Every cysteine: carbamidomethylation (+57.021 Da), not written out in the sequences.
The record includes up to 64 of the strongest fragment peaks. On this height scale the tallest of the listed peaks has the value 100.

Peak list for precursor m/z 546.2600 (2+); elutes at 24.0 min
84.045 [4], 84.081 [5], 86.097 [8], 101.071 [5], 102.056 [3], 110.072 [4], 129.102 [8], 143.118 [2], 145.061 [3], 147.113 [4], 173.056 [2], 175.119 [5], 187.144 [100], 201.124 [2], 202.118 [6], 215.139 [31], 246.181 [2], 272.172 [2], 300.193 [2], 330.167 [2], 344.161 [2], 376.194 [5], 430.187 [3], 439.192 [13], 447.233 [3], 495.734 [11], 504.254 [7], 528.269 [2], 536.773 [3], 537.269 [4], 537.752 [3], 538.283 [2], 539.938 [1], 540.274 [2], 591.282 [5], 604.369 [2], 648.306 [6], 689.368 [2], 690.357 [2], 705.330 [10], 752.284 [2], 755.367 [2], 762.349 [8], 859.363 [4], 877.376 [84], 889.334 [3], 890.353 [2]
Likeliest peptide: TLN[Deamidated]GGGSGAGGSR 99%
PTMs: deamidation on N3; Share of listed intensity explained: 80%; Bonds covered: 10 of 12; Protein: GTP-binding protein RAD (RRAD, P55042); Measured neutral mass: 1090.505 Da; Stretches of unproven order: G10-S12
Fragment matches: y1 175.119 | y4 376.194 | y5 447.233 | y6 504.254 | y7 591.282 | y8 648.306 | y9 705.330 | y10 762.349 | y11 877.376 | y11++ 439.192 | y12++ 495.734 | b2 215.139 | b3 330.167 | y9-H2O++ 344.161 | y11-H2O 859.363 | y11-H2O++ 430.187 | a2 187.144 | internal GS 145.061 | internal N[Deamidated]G 173.056 | Imm-L/I 86.097

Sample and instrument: Organism of origin: Homo sapiens. Fragmentation | HCD.